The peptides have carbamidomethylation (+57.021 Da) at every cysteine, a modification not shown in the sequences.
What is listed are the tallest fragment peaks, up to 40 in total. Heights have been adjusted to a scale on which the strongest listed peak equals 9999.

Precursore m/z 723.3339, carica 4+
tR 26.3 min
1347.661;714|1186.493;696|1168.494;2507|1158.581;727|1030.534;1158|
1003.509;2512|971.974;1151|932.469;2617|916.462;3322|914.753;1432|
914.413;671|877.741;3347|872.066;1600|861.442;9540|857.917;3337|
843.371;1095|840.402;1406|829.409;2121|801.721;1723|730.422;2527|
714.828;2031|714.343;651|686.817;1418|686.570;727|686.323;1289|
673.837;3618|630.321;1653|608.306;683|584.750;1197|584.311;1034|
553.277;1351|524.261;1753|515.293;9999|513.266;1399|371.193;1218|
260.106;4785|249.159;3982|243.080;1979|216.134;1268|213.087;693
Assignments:
515.293	y5
730.422	y7 +SK
1030.534	y10 +NGE
1158.581	y11 +Q
630.321	y12²⁺ +T
673.837	y13²⁺ +S
829.409	y16²⁺ +PDV
553.277	y16³⁺
857.917	y17²⁺ +G
971.974	y19²⁺ +ID
877.741	y25³⁺
260.106	b2 +MQ
243.080	b2-NH3
213.087	PD internal
216.134	SK internal
Peptide: MQNDSEDKIDGPDVSTQNGESKPGSVR
Conf.: good, 90%
Theoretical neutral mass: 2889.3047 Da
Explained intensity: 46%
Backbone bonds with an ion: 10 of 26
Source protein: glutamate-5-semialdehyde dehydrogenase (TGGT1_270550, A0A125YZ40)
Location: 22-48
Measured neutral mass: 2889.306 Da

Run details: Sample from Toxoplasma gondii GT1. RON4 immunoprecipitate run into SDS-PAGE gel, in-gel trypsin digestion, nanoLC (Easy nLC 1000, C18) on Q Exactive Plus Orbitrap. Protease used: trypsin. The instrument used was Q Exactive Plus.